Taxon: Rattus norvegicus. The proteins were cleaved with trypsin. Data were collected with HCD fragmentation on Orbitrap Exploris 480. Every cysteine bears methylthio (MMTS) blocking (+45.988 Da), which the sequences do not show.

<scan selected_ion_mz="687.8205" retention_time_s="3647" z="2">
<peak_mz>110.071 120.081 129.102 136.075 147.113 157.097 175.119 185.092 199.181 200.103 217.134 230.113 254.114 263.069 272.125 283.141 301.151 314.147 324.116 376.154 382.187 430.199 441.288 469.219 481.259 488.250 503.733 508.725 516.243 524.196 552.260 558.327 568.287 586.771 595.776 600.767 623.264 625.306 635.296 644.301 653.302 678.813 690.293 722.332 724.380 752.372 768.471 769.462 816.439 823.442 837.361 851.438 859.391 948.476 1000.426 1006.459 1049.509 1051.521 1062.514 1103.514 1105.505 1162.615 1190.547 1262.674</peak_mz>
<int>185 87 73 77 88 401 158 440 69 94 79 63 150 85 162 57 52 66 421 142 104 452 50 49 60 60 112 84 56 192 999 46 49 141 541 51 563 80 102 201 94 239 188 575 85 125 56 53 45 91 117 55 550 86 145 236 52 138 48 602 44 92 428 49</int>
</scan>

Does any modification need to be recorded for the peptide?
None.

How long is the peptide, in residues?
It contains 12 residues.

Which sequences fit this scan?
{"SPSPFHVVAECR": "99%"}

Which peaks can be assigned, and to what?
{"110.071": "imm H", "120.081": "imm F", "157.097": "a2", "175.119": "y1", "185.092": "b2", "254.114": "b3-H2O", "272.125": "b3", "324.116": "y2", "382.187": "internal PFH", "430.199": "y7^2+", "469.219": "internal SPFH", "481.259": "internal PFHV", "488.250": "a5", "503.733": "y8^2+", "516.243": "b5", "524.196": "y4", "552.260": "y9^2+", "586.771": "y10-H2O^2+", "595.776": "y10^2+", "600.767": "b11^2+", "623.264": "y5", "625.306": "a6", "635.296": "b6-H2O", "644.301": "y11^2+", "653.302": "b6", "678.813": "precursor-H2O^2+", "722.332": "y6", "724.380": "a7", "752.372": "b7", "823.442": "a8", "851.438": "b8", "859.391": "y7", "1006.459": "y8", "1051.521": "b10", "1103.514": "y9", "1190.547": "y10"}

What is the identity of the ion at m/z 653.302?
What appears at m/z 653.302 is b6, namely the first 6 residues (SPSPFH), charge 1+.

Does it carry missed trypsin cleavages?
No.

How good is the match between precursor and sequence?
Error +3.2 ppm vs. calculated m/z 687.8183.